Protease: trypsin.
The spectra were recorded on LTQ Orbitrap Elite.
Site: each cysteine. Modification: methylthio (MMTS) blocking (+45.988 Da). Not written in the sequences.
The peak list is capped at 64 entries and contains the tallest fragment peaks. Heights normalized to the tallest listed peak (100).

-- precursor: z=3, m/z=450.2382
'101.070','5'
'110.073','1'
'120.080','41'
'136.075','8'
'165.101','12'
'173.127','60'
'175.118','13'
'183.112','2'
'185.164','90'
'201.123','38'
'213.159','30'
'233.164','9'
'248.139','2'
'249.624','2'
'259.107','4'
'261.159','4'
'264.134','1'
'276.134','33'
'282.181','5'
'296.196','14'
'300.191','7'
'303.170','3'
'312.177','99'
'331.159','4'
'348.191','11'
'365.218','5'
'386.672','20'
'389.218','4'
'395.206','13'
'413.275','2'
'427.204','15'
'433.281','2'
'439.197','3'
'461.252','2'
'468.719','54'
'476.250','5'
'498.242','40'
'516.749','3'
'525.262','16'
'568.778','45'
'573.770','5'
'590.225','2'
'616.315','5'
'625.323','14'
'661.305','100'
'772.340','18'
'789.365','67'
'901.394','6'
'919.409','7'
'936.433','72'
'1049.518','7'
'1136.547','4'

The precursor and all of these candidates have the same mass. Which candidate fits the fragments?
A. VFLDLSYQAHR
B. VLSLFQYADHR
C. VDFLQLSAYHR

Choice B, VLSLFQYADHR.

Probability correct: 0.99
Ions assigned: 661.305 (y5), 312.177 (y2), 185.164 (a2), 936.433 (y7), 789.365 (y6), 173.127 (int(LS-CO)), 468.719 (y7²⁺), 568.778 (y9²⁺), 120.080 (immonium F), 498.242 (y4), 201.123 (int(LS)), 276.134 (int(FQ)), 213.159 (b2), 386.672 (y6-NH3²⁺), 772.340 (y6-NH3), 525.262 (y8²⁺), 427.204 (y3), 625.323 (y10²⁺), 175.118 (y1), 348.191 (int(SLF)), 233.164 (int(LF-CO)), 136.075 (immonium Y), 919.409 (y7-NH3), 300.191 (b3), 1049.518 (y8), 616.315 (y10-H2O²⁺), 476.250 (int(SLFQ)), 282.181 (b3-H2O), 101.070 (immonium Q), 331.159 (y5²⁺), 1136.547 (y9), 261.159 (int(LF)), 389.218 (int(LFQ)), 516.749 (y8-NH3²⁺), 439.197 (int(FQY)), 248.139 (int(FQ-CO)), 183.112 (int(LS-H2O)), 413.275 (b4), 249.624 (y4²⁺), 110.073 (immonium H)